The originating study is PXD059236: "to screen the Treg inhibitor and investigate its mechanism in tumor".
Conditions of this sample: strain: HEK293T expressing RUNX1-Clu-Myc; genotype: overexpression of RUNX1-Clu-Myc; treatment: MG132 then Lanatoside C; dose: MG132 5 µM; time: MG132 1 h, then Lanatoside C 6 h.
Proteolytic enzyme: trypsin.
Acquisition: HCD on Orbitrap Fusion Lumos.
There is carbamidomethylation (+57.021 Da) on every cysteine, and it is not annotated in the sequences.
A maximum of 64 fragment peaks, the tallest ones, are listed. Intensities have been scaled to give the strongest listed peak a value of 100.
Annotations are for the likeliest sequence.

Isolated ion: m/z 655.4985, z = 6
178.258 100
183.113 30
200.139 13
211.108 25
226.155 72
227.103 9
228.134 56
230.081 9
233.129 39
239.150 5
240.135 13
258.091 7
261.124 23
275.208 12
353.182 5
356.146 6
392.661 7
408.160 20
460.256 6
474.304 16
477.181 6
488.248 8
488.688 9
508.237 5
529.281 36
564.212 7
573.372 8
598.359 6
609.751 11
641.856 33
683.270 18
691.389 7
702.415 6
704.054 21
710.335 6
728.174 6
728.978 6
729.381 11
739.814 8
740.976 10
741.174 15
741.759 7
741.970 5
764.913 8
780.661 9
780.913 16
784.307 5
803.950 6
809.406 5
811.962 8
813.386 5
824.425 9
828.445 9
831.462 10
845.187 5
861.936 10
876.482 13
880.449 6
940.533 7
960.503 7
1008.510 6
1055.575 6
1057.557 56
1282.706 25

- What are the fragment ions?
  275.208 y2; 474.304 y4; 573.372 y5; 702.415 y6; 831.462 y7; 960.503 y8; 1057.557 y9; 529.281 y9^2+; 1282.706 y11; 641.856 y11^2+; 691.389 y12^2+; 811.962 y14^2+; 876.482 y15^2+; 940.533 y16^2+; 1055.575 y18^2+; 704.054 y18^3+; 828.445 y21^3+; 228.134 b2; 488.248 b4; 211.108 b2-17; 200.139 a2; 460.256 a4; 226.155 int. PK; 227.103 int. PE; 233.129 int. PY-28; 258.091 int. PC; 261.124 int. PY; 356.146 int. PEE; 408.160 int. PYM[Oxidation]; 508.237 int. PCHI; 710.335 int. PKPEEE

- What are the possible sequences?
  INPYM[Oxidation]SSPCHIEM[Oxidation]ILTEKEQIVPKPEEEVAQKK (0.99)

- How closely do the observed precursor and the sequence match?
  Against the calculated m/z of 655.4984, the error is +0.1 ppm.

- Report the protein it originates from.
  Large ribosomal subunit protein uL22 (RPL17, P18621), residues 136 to 168.